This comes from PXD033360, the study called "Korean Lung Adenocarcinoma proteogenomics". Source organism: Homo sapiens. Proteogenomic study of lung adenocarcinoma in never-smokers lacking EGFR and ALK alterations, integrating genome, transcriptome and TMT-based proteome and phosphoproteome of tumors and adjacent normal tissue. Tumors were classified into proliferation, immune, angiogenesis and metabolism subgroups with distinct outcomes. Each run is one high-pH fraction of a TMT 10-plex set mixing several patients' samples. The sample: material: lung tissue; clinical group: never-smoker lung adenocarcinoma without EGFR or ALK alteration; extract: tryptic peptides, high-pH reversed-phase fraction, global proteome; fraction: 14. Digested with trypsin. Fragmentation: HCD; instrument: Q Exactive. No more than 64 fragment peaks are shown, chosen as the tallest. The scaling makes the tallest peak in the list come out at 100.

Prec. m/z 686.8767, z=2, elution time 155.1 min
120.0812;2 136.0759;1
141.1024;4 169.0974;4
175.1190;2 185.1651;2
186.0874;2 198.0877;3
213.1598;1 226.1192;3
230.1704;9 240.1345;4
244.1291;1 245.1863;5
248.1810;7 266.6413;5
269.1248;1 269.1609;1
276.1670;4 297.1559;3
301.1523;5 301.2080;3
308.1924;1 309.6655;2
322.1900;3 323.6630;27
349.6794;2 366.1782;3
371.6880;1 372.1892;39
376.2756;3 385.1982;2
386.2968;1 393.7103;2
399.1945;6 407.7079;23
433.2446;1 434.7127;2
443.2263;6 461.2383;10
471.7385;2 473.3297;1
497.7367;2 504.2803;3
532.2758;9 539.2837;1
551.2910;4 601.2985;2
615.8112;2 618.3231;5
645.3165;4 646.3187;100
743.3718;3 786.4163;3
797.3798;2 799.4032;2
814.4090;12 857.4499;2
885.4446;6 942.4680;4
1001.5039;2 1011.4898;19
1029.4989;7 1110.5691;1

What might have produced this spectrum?
[TMT6plex]-AC[Carbamidomethyl]ANPAAGSVIL (99%)

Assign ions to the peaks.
{"b4+": 646.3187, "b9-H2O+": 1011.4898, "b6+": 814.4090, "b2+": 461.2383, "b3+": 532.2758, "cleaved tag": 230.1704, "b9+": 1029.4989, "b7+": 885.4446, "b2-H2O+": 443.2263, "a4+": 618.3231, "y2+": 245.1863, "b8+": 942.4680, "internal PA": 169.0974, "internal PAA": 240.1345, "internal PA-CO": 141.1024, "a6+": 786.4163, "b5+": 743.3718, "a3+": 504.2803, "internal GSV-H2O": 226.1192, "b1+": 301.2080, "internal PAAG": 297.1559, "internal VI-CO": 185.1651, "b6-NH3+": 797.3798, "internal AN": 186.0874, "a9+": 1001.5039, "a7+": 857.4499, "a2+": 433.2446, "internal VI": 213.1598, "internal GSV": 244.1291}

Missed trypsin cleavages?
It has none.

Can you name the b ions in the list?
b1, b2, b3, b4, b5, b6, b7, b8 and b9.